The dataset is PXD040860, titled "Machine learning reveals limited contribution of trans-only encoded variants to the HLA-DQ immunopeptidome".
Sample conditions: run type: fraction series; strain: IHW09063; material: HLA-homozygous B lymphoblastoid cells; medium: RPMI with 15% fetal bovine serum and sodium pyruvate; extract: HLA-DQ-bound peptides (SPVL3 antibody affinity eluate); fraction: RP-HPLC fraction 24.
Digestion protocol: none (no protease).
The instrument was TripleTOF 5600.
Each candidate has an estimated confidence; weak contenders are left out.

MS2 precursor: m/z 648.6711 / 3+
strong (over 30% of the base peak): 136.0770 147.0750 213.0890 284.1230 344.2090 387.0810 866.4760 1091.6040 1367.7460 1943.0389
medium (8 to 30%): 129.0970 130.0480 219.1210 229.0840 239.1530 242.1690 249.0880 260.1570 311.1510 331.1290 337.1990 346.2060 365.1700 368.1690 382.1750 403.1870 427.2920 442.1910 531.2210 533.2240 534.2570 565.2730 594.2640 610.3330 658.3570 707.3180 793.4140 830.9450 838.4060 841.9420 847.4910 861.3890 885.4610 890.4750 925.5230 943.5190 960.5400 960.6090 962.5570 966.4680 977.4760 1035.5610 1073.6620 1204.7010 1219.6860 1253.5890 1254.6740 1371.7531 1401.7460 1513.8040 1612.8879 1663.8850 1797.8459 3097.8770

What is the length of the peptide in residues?
The peptide is 16 residues long.

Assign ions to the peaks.
147.0750 is y1; 260.1570 is y2; 793.4140 is y6; 1219.6860 is y10; 610.3330 is y10^2; 1513.8040 is y12; 830.9450 is y13^2; 866.4760 is y14^2; 213.0890 is b2; 284.1230 is b3; 594.2640 is b5; 838.4060 is b7; 966.4680 is b8; 130.0480 is y1-17; 534.2570 is y4-18; 960.5400 is y8-18; 890.4750 is b15-18^2; 382.1750 is int AFY; 136.0770 is imm. Y

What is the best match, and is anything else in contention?
DPAFYMLKGKLQYELQ
Confidence: very high

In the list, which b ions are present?
b2, b3, b5, b7 and b8.

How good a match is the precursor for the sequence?
The calculated value is m/z 648.6694, and the resulting error is +2.7 ppm.